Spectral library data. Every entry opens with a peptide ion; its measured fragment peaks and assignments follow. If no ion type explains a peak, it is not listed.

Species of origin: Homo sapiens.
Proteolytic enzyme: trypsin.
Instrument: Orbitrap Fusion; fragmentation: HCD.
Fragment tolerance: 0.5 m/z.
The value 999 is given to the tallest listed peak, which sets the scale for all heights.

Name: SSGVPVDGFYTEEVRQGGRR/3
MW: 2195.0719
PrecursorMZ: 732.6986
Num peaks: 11
136.1 76 imm(Y)
147.1 55 a2
175.1 204 y1 or b2
214.0 165 b3-H2O
232.0 141 b3
303.1 152 a4
594.4 78 y10++
623.0 455 y16+++
778.1 232 y13++
835.6 295 y14++
933.8 999 y16++ or b18++
Est. probability: 0.99

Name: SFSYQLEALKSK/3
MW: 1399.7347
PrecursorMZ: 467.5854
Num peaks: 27
120.2 150 imm(F)
129.1 453 y1-H2O
136.1 167 imm(Y)
207.1 999 a2
234.2 125 y2
235.1 146 b2
344.2 84 y3-H2O
362.3 119 y3
450.0 280 y8-H2O++
475.4 97 y4
540.3 79 y9++
546.3 184 y5
547.4 73 y5 isotope
583.9 146 y10++
657.4 82 y11++ or y6-H2O
675.4 195 y6
676.4 100 y6 isotope
708.4 537 b6-H2O
709.4 163 b6-H2O isotope
788.5 258 y7
789.5 148 y7 isotope
898.6 34 y8-H2O
899.5 104 y8-NH3
900.6 48 y8-NH3 isotope
916.6 130 y8
917.6 41 y8 isotope
1079.7 10 y9
Est. probability: 0.99

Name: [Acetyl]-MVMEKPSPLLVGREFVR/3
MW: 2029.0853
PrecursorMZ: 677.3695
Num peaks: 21
157.0 46 y1-H2O
175.2 56 y1
273.2 145 b2
404.1 34 b3
421.2 12 y3
500.2 52 y13+++
532.3 64 y4-H2O
586.9 121 y15+++
593.6 44 y10++
620.0 132 y16+++
685.7 999 y12++
746.4 29 y6-NH3
749.7 322 y13++
814.3 358 y14++
879.8 337 y15++
929.3 84 y16++
958.5 387 y8-NH3
959.5 124 y8-NH3 isotope
1071.6 126 y9-NH3
1072.6 39 y9-NH3 isotope
1168.7 18 b10
Est. probability: 0.99